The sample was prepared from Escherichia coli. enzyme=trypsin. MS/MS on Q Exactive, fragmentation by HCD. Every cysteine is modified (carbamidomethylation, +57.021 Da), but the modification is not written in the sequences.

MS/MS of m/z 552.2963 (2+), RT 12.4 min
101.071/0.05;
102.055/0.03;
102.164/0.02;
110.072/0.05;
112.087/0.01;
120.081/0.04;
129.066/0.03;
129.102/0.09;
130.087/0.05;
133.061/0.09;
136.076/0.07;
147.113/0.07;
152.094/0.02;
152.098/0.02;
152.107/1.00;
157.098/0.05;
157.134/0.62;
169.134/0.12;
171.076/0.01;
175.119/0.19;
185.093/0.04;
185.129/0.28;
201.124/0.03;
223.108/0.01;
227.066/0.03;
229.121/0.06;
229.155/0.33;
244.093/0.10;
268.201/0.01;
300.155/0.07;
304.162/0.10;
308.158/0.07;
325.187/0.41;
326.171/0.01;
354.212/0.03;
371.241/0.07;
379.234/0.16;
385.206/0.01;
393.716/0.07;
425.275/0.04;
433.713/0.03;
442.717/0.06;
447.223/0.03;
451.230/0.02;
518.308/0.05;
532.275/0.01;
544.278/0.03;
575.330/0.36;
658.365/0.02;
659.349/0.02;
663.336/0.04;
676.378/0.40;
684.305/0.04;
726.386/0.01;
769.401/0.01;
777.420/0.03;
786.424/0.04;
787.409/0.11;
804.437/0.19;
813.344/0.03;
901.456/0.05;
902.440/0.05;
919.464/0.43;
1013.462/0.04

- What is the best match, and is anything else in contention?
  ALDQTGFK[Crotonyl]R
Conf.: high, 99%
Lower-ranked matches: -

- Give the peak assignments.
  175.119	y1 +R
371.241	y2 +K[Crotonyl]
518.308	y3 +F
575.330	y4 +G
676.378	y5 +T
804.437	y6 +Q
919.464	y7 +D
185.129	b2 +AL
300.155	b3 +D
354.212	y2-NH3
658.365	y5-H2O
659.349	y5-NH3
786.424	y6-H2O
787.409	y6-NH3
393.716	y6-H2O++
901.456	y7-H2O
902.440	y7-NH3
451.230	y7-H2O++
157.134	a2
244.093	internal-DQ
101.071	immonium Q
112.087	immonium R-NH3
120.081	immonium F

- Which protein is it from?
  tRNA N6-adenosine threonylcarbamoyltransferase (tsaD, P05852), residues 254 to 262.

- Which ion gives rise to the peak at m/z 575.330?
  m/z 575.330 represents y4, namely the last 4 residues (GFKR), charge 1+.